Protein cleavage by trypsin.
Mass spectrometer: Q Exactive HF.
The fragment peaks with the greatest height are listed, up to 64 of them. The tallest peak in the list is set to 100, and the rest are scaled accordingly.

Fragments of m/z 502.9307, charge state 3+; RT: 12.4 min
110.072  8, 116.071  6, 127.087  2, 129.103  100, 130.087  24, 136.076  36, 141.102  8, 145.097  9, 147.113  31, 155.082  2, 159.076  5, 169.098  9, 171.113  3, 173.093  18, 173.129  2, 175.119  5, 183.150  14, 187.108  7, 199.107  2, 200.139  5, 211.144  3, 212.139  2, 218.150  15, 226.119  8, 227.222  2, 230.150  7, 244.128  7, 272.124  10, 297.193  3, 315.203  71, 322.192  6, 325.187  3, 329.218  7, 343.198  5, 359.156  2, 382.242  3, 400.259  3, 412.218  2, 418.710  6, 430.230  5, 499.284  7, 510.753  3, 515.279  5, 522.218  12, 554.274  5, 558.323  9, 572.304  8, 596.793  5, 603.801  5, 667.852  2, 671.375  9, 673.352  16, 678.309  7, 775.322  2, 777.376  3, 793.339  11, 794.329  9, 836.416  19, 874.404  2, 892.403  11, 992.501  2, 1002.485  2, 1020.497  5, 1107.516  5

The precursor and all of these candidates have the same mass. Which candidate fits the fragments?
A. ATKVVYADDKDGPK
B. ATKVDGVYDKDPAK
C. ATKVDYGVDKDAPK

Answer: B, ATKVDGVYDKDPAK. Matched fragment ions of the b and y series: 7 for A, 19 for B and 14 for C.

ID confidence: 0.99
Fragment assignments: [(129.10, "y1-18"), (130.09, "y1-17"), (136.08, "Y immonium"), (141.10, "internal PA-28"), (145.10, "a2"), (147.11, "y1"), (155.08, "b2-18"), (169.10, "internal PA"), (173.09, "b2"), (200.14, "y2-18"), (212.14, "internal TK-18"), (218.15, "y2"), (230.15, "internal TK"), (244.13, "internal DK"), (272.12, "internal VDG"), (297.19, "y3-18"), (315.20, "y3"), (329.22, "internal TKV"), (343.20, "internal KVD"), (359.16, "internal DKD"), (382.24, "b4-18"), (400.26, "b4"), (412.22, "y4-18"), (418.71, "y7(2+)"), (430.23, "y4"), (515.28, "b5"), (522.22, "internal YDKD"), (554.27, "y10(2+)"), (558.32, "y5"), (572.30, "b6"), (596.79, "b11(2+)"), (603.80, "y11(2+)"), (667.85, "y12(2+)"), (671.38, "b7"), (673.35, "y6"), (836.42, "y7"), (992.50, "y9"), (1107.52, "y10")]